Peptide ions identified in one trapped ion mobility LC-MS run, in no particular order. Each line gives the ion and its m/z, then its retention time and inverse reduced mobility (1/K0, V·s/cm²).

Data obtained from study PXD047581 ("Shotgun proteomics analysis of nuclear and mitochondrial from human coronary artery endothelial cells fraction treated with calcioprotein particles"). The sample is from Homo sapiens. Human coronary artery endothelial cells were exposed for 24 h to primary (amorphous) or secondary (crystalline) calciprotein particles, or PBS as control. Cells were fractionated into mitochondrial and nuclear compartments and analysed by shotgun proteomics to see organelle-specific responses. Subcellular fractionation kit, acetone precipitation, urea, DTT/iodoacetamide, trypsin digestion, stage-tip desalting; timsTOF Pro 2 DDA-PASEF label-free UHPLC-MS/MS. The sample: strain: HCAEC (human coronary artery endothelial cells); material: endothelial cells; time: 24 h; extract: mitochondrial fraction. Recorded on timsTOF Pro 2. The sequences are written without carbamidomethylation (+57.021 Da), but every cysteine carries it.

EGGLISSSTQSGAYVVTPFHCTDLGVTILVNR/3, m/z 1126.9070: 47.1 min, 1/K0 1.137
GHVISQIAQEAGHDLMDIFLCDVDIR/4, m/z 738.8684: 51.9 min, 1/K0 0.949
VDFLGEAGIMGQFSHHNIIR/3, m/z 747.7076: 41.6 min, 1/K0 1.004
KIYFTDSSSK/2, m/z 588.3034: 10.7 min, 1/K0 0.883
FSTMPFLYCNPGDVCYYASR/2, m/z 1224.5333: 45.3 min, 1/K0 1.260
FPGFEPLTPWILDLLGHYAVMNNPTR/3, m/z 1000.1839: 54.4 min, 1/K0 1.187
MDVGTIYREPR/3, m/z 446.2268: 19.6 min, 1/K0 0.773
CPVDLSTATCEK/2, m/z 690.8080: 16.9 min, 1/K0 0.943
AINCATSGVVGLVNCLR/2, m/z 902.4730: 40.6 min, 1/K0 1.103
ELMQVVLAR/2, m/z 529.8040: 31.5 min, 1/K0 0.844
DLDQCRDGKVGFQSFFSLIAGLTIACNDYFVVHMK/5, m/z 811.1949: 53.5 min, 1/K0 1.032
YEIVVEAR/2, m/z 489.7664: 19.8 min, 1/K0 0.830
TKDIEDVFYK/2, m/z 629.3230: 22.0 min, 1/K0 0.925
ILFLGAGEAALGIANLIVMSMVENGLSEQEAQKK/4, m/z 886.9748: 54.6 min, 1/K0 1.117
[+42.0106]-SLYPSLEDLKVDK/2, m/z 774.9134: 40.8 min, 1/K0 1.067
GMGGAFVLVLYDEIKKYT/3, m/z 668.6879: 52.3 min, 1/K0 0.906
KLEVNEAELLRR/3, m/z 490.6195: 20.3 min, 1/K0 0.787
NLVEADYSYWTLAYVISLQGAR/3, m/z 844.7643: 52.6 min, 1/K0 1.088
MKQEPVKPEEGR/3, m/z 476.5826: 7.6 min, 1/K0 0.814
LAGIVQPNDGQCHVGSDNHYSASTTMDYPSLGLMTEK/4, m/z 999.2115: 38.0 min, 1/K0 1.016
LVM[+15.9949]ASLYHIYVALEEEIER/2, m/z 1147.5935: 50.9 min, 1/K0 1.304